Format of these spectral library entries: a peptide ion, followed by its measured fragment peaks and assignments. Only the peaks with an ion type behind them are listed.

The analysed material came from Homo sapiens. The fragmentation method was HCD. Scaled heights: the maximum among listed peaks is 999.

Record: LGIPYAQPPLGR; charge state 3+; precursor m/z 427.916
136.076 101 Y immonium
171.113 35 b2+
175.119 55 y1+
183.149 50 int. IP-CO
200.103 36 int. AQ
211.144 39 int. IP
221.642 57 y4++
232.140 37 y2+
233.129 324 int. PY-CO
261.124 197 int. PY
268.165 32 int. GIP
270.169 190 y5++
284.197 33 b3+
332.161 151 int. PYA
345.225 73 y3+
381.250 38 b4+
425.252 33 y4-NH3+
431.229 57 int. GIPY
442.278 393 y4+
460.219 84 int. PYAQ
516.318 47 a5+
522.306 81 y5-NH3+
539.331 999 y5+
544.315 128 b5+
650.361 99 y6-NH3+
667.394 61 y6+
721.397 34 y7-NH3+
738.427 167 y7+
901.492 73 y8+
Confidence: confident

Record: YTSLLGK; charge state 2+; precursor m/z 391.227
129.103 82 y1-H2O+
130.087 27 y1-NH3+
136.076 999 Y immonium
147.113 44 y1+
173.129 26 int. SL-CO
186.124 69 y2-H2O+
201.124 43 int. SL
204.135 288 y2+
237.124 485 a2+
247.108 69 b2-H2O+
265.119 233 b2+
284.160 32 int. TSL-H2O
299.209 21 y3-H2O+
302.172 39 int. TSL
314.209 14 int. SLL
317.219 242 y3+
334.141 41 b3-H2O+
371.230 20 int. SLLG
430.304 84 y4+
499.326 46 y5-H2O+
517.336 946 y5+
600.375 37 y6-H2O+
618.384 491 y6+
Confidence: confident